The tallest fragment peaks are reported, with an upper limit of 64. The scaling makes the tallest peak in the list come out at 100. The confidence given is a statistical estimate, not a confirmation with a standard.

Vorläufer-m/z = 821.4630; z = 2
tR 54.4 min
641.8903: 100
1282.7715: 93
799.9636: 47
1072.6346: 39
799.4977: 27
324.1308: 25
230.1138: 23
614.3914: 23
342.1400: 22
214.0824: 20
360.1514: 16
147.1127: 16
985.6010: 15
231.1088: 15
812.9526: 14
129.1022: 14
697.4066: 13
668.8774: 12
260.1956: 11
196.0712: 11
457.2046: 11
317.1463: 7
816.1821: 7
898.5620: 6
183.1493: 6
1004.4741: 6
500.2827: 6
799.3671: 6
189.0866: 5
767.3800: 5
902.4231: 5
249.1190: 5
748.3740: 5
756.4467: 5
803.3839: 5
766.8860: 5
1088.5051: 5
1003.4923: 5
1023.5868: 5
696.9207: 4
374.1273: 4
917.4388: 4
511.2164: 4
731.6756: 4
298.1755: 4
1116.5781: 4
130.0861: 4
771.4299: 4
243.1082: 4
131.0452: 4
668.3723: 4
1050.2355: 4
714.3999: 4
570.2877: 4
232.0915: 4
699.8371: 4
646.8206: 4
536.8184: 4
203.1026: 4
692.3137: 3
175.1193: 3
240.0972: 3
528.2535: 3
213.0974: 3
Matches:
#1 (carb)-STQPISSVGKPASVIK | 99%
PTMs: carbamylation on the N-terminus; Elemental formula: C71H124N20O24; Theoretical neutral mass: 1640.9097 Da; Precursor error: +1.0 ppm; Bonds covered: 11 of 15; Protein match: E3 ubiquitin-protein ligase RBBP6 (RBBP6, Q7Z6E9); Organism: Homo sapiens; Neutral mass: 1640.911 Da
Fragment matches:
y1	147.1127
y2	260.1956
y6	614.3914
y8	799.4977
y9	898.5620
y10	985.6010
y11	1072.6346
y11²⁺	536.8184
y13	1282.7715
y13²⁺	641.8903
y15²⁺	756.4467
b1	131.0452
b2	232.0915
b3	360.1514
b4	457.2046
b5	570.2877
y1-H2O	129.1022
y1-NH3	130.0861
y14-H2O²⁺	696.9207
y14-NH3²⁺	697.4066
b2-H2O	214.0824
b3-H2O	342.1400
precursor-NH3²⁺	812.9526
internal-TQ	230.1138
internal-PIS	298.1755

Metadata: This sample is of Homo sapiens origin. Sample details: strain: U2OS; treatment: hydroxyurea; time: 24 h; extract: His10-SUMO-2 conjugate purification (denaturing). Proteins were digested with trypsin. Fragmentation type: HCD.